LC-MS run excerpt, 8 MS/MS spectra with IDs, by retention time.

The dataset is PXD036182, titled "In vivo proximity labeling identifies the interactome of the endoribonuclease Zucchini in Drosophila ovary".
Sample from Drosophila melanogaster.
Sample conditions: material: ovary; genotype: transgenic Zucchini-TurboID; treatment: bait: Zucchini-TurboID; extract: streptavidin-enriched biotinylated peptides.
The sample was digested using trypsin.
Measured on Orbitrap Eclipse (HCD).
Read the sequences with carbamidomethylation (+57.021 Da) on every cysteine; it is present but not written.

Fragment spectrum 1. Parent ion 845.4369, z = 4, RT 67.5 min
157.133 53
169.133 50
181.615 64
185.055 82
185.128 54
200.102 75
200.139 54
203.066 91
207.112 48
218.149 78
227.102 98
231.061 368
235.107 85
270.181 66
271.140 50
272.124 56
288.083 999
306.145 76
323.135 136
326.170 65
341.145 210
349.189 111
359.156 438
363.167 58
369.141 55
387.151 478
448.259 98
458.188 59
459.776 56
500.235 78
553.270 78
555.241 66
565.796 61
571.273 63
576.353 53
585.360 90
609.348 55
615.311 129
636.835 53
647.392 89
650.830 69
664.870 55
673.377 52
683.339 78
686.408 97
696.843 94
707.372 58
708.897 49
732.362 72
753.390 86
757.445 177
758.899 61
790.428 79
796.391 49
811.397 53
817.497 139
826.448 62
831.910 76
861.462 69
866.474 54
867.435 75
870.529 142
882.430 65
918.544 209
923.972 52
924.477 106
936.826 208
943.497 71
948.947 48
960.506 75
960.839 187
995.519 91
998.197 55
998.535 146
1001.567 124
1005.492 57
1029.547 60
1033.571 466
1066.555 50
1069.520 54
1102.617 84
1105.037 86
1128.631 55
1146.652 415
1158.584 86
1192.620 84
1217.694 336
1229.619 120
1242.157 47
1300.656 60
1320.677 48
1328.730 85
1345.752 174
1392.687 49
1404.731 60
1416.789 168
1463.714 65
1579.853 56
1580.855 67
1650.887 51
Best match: DDGVIAPEVNDKQIYAAYAQAIDTGIAKVMAK
Estimated probability: 99%
Mods: none
Molecular formula: C149H240N38O49S
Share of listed intensity explained: 67%
Protein's organism: Drosophila melanogaster
Fragment annotation: {"y2+": 218.149, "y3+": 349.189, "y4+": 448.259, "y5+": 576.353, "y6+": 647.392, "y8+": 817.497, "y9+": 918.544, "y9++": 459.776, "y10+": 1033.571, "y11+": 1146.652, "y12+": 1217.694, "y12++": 609.348, "y13+": 1345.752, "y13++": 673.377, "y14+": 1416.789, "y14++": 708.897, "y15+": 1579.853, "y15++": 790.428, "y16+": 1650.887, "y17++": 861.462, "y23++": 1242.157, "y26++": 1404.731, "y26+++": 936.826, "y27+++": 960.506, "y28+++": 998.197, "b2+": 231.061, "b3+": 288.083, "b4+": 387.151, "b5+": 500.235, "b6+": 571.273, "y2-H2O+": 200.139, "y13-NH3+": 1328.730, "y13-NH3++": 664.870, "b4-H2O+": 369.141, "a2+": 203.066, "a4+": 359.156, "internal IA-CO": 157.133, "internal IA": 185.128, "internal AQ": 200.102, "internal YA-CO": 207.112, "internal PE": 227.102, "internal YA": 235.107, "internal GVI": 270.181, "internal AQA": 271.140, "internal DGV": 272.124, "internal YAA": 306.145, "internal PEV": 326.170, "internal YAQ": 363.167, "internal EVND": 458.188, "internal PEVND": 555.241, "internal PEVNDK": 683.339, "y27+++ M+1": 960.839, "y28+++ M+1": 998.535, "y15+ M+1": 1580.855}

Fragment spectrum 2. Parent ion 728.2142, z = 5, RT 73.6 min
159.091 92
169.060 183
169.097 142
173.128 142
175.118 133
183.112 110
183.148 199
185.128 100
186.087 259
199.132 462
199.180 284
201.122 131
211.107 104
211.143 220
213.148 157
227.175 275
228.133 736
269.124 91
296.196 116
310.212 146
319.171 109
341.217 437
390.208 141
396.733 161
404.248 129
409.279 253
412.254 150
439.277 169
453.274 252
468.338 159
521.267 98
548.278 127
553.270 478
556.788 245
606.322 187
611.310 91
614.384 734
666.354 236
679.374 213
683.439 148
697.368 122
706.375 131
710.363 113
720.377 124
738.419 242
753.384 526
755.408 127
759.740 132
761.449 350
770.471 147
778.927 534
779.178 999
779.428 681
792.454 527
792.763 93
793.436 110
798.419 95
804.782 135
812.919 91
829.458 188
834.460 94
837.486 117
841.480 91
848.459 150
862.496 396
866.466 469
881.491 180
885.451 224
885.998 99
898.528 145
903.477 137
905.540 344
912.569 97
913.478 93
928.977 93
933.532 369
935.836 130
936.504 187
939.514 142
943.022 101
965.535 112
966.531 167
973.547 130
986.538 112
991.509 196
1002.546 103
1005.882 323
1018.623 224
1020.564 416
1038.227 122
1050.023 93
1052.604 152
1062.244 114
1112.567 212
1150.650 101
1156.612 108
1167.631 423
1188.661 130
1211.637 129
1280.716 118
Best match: INLIAPPLYVMTTSTTKKTDGLKALEVAIEHIR
Estimated probability: 90%
Mods: none
Molecular formula: C164H278N42O48S
Share of listed intensity explained: 15%
Protein's organism: Drosophila melanogaster
Fragment annotation: {"y1+": 175.118, "y6+": 738.419, "y7+": 837.486, "y8+": 966.531, "y10+": 1150.650, "y22+++": 804.782, "y23+++": 848.459, "y24+++": 881.491, "y25+++": 935.836, "y26+++": 973.547, "y27+++": 1005.882, "y28+++": 1038.227, "b2+": 228.133, "b3+": 341.217, "b2-NH3+": 211.107}

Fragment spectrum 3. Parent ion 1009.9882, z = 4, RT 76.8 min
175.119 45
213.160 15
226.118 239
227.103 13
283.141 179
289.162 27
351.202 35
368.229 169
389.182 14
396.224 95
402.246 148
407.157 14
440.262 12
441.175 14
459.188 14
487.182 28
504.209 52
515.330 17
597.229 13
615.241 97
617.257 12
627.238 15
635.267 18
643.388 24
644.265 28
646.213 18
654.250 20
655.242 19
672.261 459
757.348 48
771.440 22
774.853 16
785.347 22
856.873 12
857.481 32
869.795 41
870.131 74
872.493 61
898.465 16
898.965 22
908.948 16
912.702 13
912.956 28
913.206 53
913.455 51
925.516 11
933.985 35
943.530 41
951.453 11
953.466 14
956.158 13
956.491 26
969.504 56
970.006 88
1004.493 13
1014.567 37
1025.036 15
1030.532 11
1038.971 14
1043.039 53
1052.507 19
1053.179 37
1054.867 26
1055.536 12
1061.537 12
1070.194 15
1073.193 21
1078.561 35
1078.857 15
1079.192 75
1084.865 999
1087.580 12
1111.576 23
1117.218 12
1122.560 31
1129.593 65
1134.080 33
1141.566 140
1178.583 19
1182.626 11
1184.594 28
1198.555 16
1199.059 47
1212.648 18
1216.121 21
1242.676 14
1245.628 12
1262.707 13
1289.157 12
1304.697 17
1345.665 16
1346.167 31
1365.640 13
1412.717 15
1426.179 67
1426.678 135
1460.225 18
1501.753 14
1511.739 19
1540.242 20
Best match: [Gln->pyro-Glu]-QDYPQGIPECGSDALRFALCAYITQARDINLDINR
Estimated probability: 90%
Mods: cyclisation to pyroglutamate on the N-terminus
Molecular formula: C174H270N50O57S2
Share of listed intensity explained: 64%
Fragment annotation: {"y1+": 175.119, "y2+": 289.162, "y3+": 402.246, "y7+": 857.481, "y17++": 1025.036, "y19++": 1134.080, "y22+++": 869.795, "y25+++": 956.158, "y27+++": 1052.507, "y28+++": 1084.865, "y29+++": 1122.560, "y30+++": 1141.566, "y32++++": 912.702, "y33++++": 953.466, "b4+": 487.182, "b5+": 615.241, "b6+": 672.261, "b7+": 785.347, "y9-NH3+": 1111.576, "y10-NH3+": 1182.626, "b5-H2O+": 597.229, "b6-H2O+": 654.250, "b6-NH3+": 655.242, "a4+": 459.188, "a6+": 644.265, "a7+": 757.348, "internal PQ": 226.118, "internal PE": 227.103, "internal PQG": 283.141, "internal YPQ": 389.182, "internal PQGI": 396.224, "internal DYPQ": 504.209, "internal PECGSD": 646.213, "y22+++ M+1": 870.131, "y32++++ M+1": 912.956, "y32++++ M+2": 913.206, "y32++++ M+3": 913.455, "y25+++ M+1": 956.491}

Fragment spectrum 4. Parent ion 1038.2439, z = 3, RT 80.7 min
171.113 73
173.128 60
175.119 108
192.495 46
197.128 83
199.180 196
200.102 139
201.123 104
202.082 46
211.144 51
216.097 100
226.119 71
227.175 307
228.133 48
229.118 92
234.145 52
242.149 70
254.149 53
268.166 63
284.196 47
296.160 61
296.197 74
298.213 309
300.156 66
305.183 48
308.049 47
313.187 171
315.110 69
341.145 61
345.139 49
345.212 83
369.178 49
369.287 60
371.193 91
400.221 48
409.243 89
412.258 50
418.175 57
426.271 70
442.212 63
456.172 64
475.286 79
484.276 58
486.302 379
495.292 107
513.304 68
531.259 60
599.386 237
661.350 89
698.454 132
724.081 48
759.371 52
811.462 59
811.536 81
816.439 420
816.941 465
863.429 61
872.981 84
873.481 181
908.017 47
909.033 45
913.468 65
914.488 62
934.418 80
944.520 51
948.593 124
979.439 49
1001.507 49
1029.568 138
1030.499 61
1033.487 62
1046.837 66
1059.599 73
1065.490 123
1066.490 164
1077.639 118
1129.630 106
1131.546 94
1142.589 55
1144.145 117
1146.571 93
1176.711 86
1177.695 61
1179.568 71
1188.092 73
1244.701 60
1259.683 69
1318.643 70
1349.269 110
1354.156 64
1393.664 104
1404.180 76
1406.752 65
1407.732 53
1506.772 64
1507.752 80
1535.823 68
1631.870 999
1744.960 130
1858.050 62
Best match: LLAVEACVSIAQLLPQDDVEHLVLPTLR
Estimated probability: 99%
Mods: only the fixed ones
Molecular formula: C139H234N36O42S
Share of listed intensity explained: 49%
Protein's organism: Drosophila melanogaster
Fragment annotation: {"y1+": 175.119, "y4+": 486.302, "y5+": 599.386, "y6+": 698.454, "y7+": 811.536, "y8+": 948.593, "y9+": 1077.639, "y10+": 1176.711, "y12+": 1406.752, "y14+": 1631.870, "y14++": 816.439, "y15+": 1744.960, "y15++": 872.981, "y16+": 1858.050, "b2+": 227.175, "b3+": 298.213, "b21-H2O++": 1142.589, "a2+": 199.180, "internal LAV": 284.196, "internal AVE": 300.156, "internal IAQ": 313.187, "internal PQD": 341.145, "internal AVEA": 371.193, "internal SIAQ": 400.221, "internal ACVS": 418.175, "internal IAQL": 426.271, "internal PQDD": 456.172, "y14++ M+1": 816.941}
Probable co-eluting peptide: LGYNTNIFQGKTLGVIDVLSDMAGEGLASK/3 at m/z 1037.87, with b2+ 171.113, y2+ 234.145, y3+ 305.183, y5+ 475.286, y7+ 661.350, y9+ 863.429, y11+ 1065.490

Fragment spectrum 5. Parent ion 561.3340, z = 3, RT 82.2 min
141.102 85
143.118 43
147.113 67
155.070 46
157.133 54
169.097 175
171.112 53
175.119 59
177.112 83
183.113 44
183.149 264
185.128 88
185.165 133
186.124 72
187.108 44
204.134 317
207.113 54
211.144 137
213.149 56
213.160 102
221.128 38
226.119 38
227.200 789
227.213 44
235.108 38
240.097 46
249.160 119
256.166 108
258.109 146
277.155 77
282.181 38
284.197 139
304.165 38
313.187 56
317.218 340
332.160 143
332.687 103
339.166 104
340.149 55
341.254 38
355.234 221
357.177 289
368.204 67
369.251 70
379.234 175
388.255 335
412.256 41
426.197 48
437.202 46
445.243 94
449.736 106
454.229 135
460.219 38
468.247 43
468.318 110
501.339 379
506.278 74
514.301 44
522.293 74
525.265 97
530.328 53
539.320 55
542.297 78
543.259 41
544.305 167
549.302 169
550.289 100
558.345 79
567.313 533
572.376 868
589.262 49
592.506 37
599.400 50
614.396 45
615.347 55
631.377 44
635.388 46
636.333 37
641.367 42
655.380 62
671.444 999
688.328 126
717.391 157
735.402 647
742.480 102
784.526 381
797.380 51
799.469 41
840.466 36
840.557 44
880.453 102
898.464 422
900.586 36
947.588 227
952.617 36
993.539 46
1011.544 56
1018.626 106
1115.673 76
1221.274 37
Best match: QEVPIPAYLVAIAIGK
Estimated probability: 99%
Mods: none
Molecular formula: C80H132N18O21
Share of listed intensity explained: 75%
Fragment annotation: {"y1+": 147.113, "y2+": 204.134, "y3+": 317.218, "y4+": 388.255, "y5+": 501.339, "y6+": 572.376, "y7+": 671.444, "y8+": 784.526, "y9+": 947.588, "y10+": 1018.626, "y11+": 1115.673, "y11++": 558.345, "b2+": 258.109, "b3+": 357.177, "b4+": 454.229, "b5+": 567.313, "b7+": 735.402, "b8+": 898.464, "b9+": 1011.544, "y2-H2O+": 186.124, "y2-NH3+": 187.108, "b2-H2O+": 240.097, "b3-H2O+": 339.166, "b3-NH3+": 340.149, "b4-NH3+": 437.202, "b5-H2O+": 549.302, "b5-NH3+": 550.289, "b7-H2O+": 717.391, "b8-H2O+": 880.453, "b9-H2O+": 993.539, "a5+": 539.320, "internal PA-CO": 141.102, "internal VA-CO": 143.118, "internal AI-CO": 157.133, "internal PA": 169.097, "internal VA": 171.112, "internal PI-CO": 183.149, "internal AI": 185.128, "internal LV-CO": 185.165, "internal AY-CO": 207.113, "internal PI": 211.144, "internal LV": 213.160, "internal AY": 235.108, "internal YL-CO": 249.160, "internal AIA": 256.166, "internal YL": 277.155, "internal IPA": 282.181, "internal LVA": 284.197, "internal PAY": 332.160, "internal VAIA": 355.234, "internal AIAI": 369.251, "internal PIPA": 379.234, "internal IPAY": 445.243, "internal PIPAY": 542.297, "internal PAYLVA": 615.347, "internal PIPAYL": 655.380}

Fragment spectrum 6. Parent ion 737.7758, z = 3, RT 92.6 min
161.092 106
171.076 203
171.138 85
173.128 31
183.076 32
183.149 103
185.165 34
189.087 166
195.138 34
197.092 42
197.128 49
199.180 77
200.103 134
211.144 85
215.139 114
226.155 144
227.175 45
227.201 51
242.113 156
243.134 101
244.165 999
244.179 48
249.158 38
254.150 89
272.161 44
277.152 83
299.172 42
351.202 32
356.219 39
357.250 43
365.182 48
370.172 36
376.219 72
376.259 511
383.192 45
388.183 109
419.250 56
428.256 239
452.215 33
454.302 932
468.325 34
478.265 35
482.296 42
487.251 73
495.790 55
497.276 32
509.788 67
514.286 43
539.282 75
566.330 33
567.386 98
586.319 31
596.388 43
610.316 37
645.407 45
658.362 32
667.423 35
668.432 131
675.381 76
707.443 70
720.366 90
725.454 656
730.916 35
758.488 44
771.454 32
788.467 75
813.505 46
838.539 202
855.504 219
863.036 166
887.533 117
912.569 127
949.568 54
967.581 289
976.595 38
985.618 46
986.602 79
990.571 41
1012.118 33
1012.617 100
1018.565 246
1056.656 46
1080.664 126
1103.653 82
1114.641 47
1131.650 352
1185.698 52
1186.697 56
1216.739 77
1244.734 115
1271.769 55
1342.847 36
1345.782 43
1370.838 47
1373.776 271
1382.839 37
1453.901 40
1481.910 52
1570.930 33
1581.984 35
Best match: STAQVVLRYLIEIGTIPLPK
Estimated probability: 99%
Mods: none
Molecular formula: C103H175N25O28
Share of listed intensity explained: 74%
Fragment annotation: {"y2+": 244.165, "y3+": 357.250, "y4+": 454.302, "y5+": 567.386, "y6+": 668.432, "y7+": 725.454, "y8+": 838.539, "y9+": 967.581, "y10+": 1080.664, "y14++": 813.505, "y15++": 863.036, "y16++": 912.569, "y17++": 976.595, "y18++": 1012.118, "b2+": 189.087, "b4+": 388.183, "b5+": 487.251, "b6+": 586.319, "b8+": 855.504, "b8++": 428.256, "b9+": 1018.565, "b9++": 509.788, "b10+": 1131.650, "b10++": 566.330, "b11+": 1244.734, "b12+": 1373.776, "y2-H2O+": 226.155, "y7-H2O+": 707.443, "y9-H2O+": 949.568, "b2-H2O+": 171.076, "b3-H2O+": 242.113, "b4-H2O+": 370.172, "b8-H2O++": 419.250, "a2+": 161.092, "a9+": 990.571, "a10+": 1103.653, "a11+": 1216.739, "a12+": 1345.782, "internal IP-CO": 183.149, "internal TI-H2O": 197.128, "internal LI-CO": 199.180, "internal AQ": 200.103, "internal IP": 211.144, "internal TI": 215.139, "internal LI": 227.175, "internal IE": 243.134, "internal YL-CO": 249.158, "internal IGT-H2O": 254.150, "internal IGT": 272.161, "internal YL": 277.152, "internal AQV": 299.172, "internal LIE": 356.219, "internal VVLR": 468.325}

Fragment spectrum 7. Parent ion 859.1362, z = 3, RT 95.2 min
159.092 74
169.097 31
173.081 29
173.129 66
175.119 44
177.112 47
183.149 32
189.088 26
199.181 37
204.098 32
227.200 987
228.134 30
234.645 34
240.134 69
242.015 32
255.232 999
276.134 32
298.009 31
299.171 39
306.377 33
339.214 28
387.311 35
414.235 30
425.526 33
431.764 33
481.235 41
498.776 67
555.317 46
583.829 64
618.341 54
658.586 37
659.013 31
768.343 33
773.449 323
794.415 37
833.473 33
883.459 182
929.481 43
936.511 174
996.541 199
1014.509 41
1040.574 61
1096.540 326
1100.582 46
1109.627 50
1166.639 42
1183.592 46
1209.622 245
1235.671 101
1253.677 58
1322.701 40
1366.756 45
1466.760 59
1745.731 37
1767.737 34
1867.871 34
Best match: STPRAEVAALLGSLLCYPSSLLTR
Estimated probability: 90%
Mods: only the fixed ones
Molecular formula: C113H191N31O35S
Share of listed intensity explained: 40%
Fragment annotation: {"y1+": 175.119, "y7+": 773.449, "y8+": 936.511, "y9+": 1096.540, "y10+": 1209.622, "y11+": 1322.701, "y13+": 1466.760, "b2+": 189.088, "b9+": 883.459, "b10+": 996.541, "b10++": 498.776, "b11+": 1109.627, "b11++": 555.317, "b12+": 1166.639, "b12++": 583.829, "b13+": 1253.677, "b14+": 1366.756, "b8-H2O+": 794.415, "b13-H2O+": 1235.671, "b13-H2O++": 618.341}

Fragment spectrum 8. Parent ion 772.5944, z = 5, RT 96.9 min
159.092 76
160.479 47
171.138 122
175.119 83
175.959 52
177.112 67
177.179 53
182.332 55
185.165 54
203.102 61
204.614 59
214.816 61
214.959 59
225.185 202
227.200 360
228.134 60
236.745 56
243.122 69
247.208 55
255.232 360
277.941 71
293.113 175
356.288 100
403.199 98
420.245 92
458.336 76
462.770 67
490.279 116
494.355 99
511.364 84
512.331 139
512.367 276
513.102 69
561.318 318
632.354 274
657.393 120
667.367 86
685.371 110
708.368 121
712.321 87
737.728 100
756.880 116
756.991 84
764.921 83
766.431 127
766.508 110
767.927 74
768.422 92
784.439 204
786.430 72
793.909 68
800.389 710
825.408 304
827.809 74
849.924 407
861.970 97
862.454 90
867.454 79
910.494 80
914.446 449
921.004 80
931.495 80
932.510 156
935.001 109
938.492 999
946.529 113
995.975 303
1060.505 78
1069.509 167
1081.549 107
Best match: DRPVDELLPGKIMASVFYEVSTRTQCSFAAAMLR
Estimated probability: 90%
Mods: only the fixed ones
Molecular formula: C169H272N46O51S3
Share of listed intensity explained: 50%
Fragment annotation: {"y1+": 175.119, "y4+": 490.279, "y5+": 561.318, "y6+": 632.354, "y13++": 756.880, "y14++": 800.389, "y15++": 849.924, "y16++": 914.446, "y17++": 995.975, "y18++": 1069.509, "b6+": 712.321, "b7+": 825.408, "b8+": 938.492, "b14++": 768.422, "b17++": 935.001, "y18-H2O++": 1060.505, "a8+": 910.494, "internal YE": 293.113, "internal IMAS": 403.199, "internal PVDELL": 667.367}